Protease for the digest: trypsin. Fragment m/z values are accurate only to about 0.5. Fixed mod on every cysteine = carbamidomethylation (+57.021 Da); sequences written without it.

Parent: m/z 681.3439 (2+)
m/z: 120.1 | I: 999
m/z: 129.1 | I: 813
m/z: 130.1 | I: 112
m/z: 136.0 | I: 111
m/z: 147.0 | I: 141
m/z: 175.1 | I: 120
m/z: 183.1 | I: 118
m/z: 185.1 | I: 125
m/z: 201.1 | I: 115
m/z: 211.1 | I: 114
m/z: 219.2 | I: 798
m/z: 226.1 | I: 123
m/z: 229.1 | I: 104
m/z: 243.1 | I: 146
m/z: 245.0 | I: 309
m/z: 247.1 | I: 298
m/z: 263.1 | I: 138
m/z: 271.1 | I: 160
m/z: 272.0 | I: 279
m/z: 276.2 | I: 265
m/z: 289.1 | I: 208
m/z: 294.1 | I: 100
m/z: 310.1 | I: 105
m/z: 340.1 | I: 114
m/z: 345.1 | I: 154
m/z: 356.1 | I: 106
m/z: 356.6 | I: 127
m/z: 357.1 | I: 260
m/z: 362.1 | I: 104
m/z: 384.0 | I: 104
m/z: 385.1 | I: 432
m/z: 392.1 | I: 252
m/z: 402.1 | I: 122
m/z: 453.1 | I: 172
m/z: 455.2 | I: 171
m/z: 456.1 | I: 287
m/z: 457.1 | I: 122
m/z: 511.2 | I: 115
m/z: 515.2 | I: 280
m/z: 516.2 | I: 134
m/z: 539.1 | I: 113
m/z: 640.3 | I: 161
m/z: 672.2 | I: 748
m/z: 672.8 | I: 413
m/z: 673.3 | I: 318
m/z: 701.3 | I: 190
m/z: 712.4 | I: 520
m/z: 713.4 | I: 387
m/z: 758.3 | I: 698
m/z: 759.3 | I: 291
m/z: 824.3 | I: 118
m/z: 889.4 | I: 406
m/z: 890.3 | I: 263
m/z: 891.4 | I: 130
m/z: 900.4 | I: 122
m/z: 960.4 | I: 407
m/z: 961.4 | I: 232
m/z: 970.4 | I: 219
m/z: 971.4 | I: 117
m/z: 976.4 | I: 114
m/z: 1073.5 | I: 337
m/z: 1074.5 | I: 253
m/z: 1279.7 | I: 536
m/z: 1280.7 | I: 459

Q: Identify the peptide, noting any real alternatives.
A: QCLAMGWGLLGR
Reliability: almost certain, 99%

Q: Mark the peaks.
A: {"175.1": "y1", "345.1": "y3", "515.2": "y5", "701.3": "y6", "758.3": "y7", "889.4": "y8", "960.4": "y9", "1073.5": "y10", "289.1": "b2", "402.1": "b3", "271.1": "b2-H2O", "272.0": "b2-NH3", "384.0": "b3-H2O", "385.1": "b3-NH3", "455.2": "b4-H2O", "456.1": "b4-NH3", "672.2": "precursor-H2O²⁺", "457.1": "b4-NH3 13C", "759.3": "y7 13C", "890.3": "y8 13C", "961.4": "y9 13C", "1074.5": "y10 13C"}

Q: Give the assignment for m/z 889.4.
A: m/z 889.4 is y8: the last 8 residues (MGWGLLGR), charge 1+.

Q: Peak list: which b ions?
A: b2 and b3.